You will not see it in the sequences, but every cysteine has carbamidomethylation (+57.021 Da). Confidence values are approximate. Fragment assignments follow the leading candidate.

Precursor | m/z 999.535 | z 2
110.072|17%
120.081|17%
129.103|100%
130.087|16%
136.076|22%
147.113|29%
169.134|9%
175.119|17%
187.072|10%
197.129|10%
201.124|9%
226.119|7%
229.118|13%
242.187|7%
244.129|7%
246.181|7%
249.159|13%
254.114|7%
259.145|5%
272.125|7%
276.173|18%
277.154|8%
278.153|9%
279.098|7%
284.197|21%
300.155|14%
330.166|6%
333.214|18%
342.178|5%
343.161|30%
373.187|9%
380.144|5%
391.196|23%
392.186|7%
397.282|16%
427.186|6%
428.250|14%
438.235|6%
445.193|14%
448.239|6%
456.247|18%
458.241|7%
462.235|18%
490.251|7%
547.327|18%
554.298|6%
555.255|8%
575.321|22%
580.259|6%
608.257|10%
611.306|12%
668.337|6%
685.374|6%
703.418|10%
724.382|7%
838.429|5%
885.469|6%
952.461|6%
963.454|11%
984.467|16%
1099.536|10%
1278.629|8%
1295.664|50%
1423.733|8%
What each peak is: {"129.103": "y1-H2O", "1295.664": "y11", "147.113": "y1", "391.196": "b3", "136.076": "immonium Y", "575.321": "b5", "276.173": "b2", "462.235": "b4", "547.327": "a5", "333.214": "y3", "120.081": "immonium F", "130.087": "y1-NH3", "300.155": "internal DAL", "428.250": "internal KDAL", "611.306": "y5", "1099.536": "y9", "703.418": "b6", "373.187": "b3-H2O", "1423.733": "y12", "1278.629": "y11-NH3", "724.382": "y6", "246.181": "y2", "458.241": "internal PVFN", "448.239": "y4", "952.461": "y8", "685.374": "b12-H2O(2+)", "259.145": "b2-NH3", "342.178": "internal NNL", "838.429": "y7"}
Proposed peptide: FKDALKPVFNNLYDSVK, 99%
Mods: none
Calculated monoisotopic mass: 1997.0622 Da
Intensity explained: 57%
Cleavages seen: 14 of 16
Protein: Ketol-acid reductoisomerase, mitochondrial (ilv-2, P38674)
Species: Neurospora crassa
Observed mass: 1997.055 Da

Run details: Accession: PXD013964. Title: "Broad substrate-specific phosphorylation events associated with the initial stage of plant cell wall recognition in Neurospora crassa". Organism: Neurospora crassa. Sample conditions: strain: FGSC 2489; genotype: wild type; medium: Vogel's salts, pre-grown on 2% sucrose; treatment: D-galacturonic acid + L-rhamnose; dose: 1 mM each; time: 2 minute. enzyme=trypsin. Instrument of acquisition: Q Exactive.